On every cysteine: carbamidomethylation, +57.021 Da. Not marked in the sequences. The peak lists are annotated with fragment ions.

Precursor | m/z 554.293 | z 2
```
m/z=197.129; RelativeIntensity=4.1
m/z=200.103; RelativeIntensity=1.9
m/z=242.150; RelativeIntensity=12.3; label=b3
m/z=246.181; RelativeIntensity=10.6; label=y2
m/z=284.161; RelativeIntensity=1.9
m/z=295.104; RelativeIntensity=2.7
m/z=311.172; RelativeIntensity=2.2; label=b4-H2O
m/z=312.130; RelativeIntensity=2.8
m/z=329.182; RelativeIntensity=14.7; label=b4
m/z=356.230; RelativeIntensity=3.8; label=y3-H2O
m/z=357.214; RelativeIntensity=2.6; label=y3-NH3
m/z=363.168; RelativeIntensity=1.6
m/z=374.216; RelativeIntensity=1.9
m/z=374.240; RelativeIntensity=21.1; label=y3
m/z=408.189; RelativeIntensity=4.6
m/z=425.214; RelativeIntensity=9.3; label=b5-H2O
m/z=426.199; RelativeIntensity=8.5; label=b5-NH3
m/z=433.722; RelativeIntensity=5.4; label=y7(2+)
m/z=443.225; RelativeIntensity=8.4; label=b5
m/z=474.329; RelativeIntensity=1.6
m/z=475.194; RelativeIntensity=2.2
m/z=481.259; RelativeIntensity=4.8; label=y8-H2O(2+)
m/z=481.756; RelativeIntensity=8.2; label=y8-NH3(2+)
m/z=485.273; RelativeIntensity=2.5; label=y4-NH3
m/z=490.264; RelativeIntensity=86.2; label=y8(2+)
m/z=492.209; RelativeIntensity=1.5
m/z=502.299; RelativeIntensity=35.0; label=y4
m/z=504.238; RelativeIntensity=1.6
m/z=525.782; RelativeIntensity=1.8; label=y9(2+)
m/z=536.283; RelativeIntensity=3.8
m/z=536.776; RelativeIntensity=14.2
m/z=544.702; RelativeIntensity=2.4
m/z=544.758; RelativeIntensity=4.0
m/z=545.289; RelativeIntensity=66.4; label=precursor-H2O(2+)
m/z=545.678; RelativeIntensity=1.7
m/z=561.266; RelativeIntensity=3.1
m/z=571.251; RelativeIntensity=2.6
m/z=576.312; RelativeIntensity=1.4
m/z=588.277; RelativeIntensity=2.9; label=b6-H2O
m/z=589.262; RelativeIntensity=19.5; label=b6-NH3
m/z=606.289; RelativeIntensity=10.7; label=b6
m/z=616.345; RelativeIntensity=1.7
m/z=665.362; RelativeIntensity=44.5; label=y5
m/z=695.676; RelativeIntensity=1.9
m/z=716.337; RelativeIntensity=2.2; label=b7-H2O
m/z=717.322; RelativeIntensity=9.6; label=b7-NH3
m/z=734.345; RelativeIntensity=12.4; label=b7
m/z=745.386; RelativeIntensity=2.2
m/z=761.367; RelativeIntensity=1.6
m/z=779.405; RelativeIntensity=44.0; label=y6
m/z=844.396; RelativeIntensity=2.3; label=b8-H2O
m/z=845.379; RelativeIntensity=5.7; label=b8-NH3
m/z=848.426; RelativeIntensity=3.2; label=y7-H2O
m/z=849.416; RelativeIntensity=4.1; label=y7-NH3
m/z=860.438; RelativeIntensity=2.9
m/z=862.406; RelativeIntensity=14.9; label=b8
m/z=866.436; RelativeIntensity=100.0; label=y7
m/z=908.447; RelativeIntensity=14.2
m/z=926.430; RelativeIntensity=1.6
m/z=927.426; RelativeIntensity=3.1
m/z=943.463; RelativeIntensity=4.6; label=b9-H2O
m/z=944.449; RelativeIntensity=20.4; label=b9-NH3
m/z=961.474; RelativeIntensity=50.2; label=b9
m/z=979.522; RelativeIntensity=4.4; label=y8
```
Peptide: GALSNYQQVK
Confidence in the match: 0.99
Next best: -
Modifications: none | Calculated monoisotopic mass: 1106.5720 Da | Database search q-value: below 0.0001 | Order not shown by the fragments: none

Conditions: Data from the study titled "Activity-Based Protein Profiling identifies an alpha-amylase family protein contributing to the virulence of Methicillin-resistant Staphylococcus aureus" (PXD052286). The biological material was derived from Staphylococcus aureus. Activity-based protein profiling was used to find active retaining glycosidases in methicillin-resistant Staphylococcus aureus as possible drug targets. Live USA300 JE2 cells were labelled with a cocktail of three biotinylated glycosidase probes or with DMSO vehicle, in three biological replicates, and the probe-bound proteins were enriched on streptavidin and identified by LC-MS/MS. Candidate enzymes were then tested by CRISPRi silencing for growth, biofilm formation and virulence. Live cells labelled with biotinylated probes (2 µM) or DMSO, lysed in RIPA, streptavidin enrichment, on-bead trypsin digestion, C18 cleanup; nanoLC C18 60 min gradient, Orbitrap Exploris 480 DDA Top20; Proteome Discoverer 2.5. Recorded for this sample: strain: USA300 JE2; material: cells; medium: tryptic soy agar with 100 mM MgCl2; time: 24 h growth; extract: streptavidin enrichment of probe-labelled proteins. Proteins were cut into peptides with trypsin. How were the ions fragmented? By CID.